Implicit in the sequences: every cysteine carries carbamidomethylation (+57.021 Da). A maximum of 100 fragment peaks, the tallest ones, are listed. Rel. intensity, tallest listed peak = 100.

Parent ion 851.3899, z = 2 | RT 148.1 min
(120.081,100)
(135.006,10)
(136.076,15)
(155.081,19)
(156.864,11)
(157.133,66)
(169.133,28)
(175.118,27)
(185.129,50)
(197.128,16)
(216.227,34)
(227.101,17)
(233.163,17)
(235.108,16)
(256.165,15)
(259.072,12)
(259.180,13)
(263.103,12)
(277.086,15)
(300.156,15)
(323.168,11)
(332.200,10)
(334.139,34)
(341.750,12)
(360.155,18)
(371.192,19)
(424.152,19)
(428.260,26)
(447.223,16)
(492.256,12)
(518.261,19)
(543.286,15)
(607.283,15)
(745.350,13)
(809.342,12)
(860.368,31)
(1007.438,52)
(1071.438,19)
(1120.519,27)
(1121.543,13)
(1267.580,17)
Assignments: 175.118 -> y_1 +R; 492.256 -> y_4 +AM(ox)V; 607.283 -> y_5 +D; 809.342 -> y_7 +SD; 1071.438 -> y_9 +FD; 185.129 -> b_2 +AL; 256.165 -> b_3 +A; 371.192 -> b_4 +D; 518.261 -> b_5 +F; 428.260 -> y_4-CH4SO; 543.286 -> y_5-CH4SO; 745.350 -> y_7-CH4SO; 860.368 -> y_8-CH4SO; 1007.438 -> y_9-CH4SO; 1120.519 -> y_10-CH4SO; 157.133 -> a_2; 300.156 -> int. LAD; 334.139 -> int. ADF; 447.223 -> int. LADF; 120.081 -> imm. F
Proposed sequence: ALADFLFDSDDAM(ox)VR, probability 99%
Mods: oxidation on M13
Molecular formula: C74H112N18O26S
Intensity explained: 63%
Bond coverage: 9 of 14
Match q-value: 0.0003
Organism: Proteus mirabilis
Neutral mass: 1700.765 Da
Residues the ladder does not order: A1-L2, F7-D8, S9-D10, A12-V14

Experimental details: Species in the dataset: Candida albicans and Proteus mirabilis HI4320. Pellets were bead-beaten in SDS lysis buffer; supernatants were concentrated on C4 SPE. Proteins were reduced, alkylated, acetone-precipitated and digested with trypsin/LysC. Nano-LC on a 50 cm C18 column, positive ESI, Q Exactive HF data-dependent Top15 HCD, label-free. Digestion was done with trypsin. The spectra were recorded on Q Exactive HF.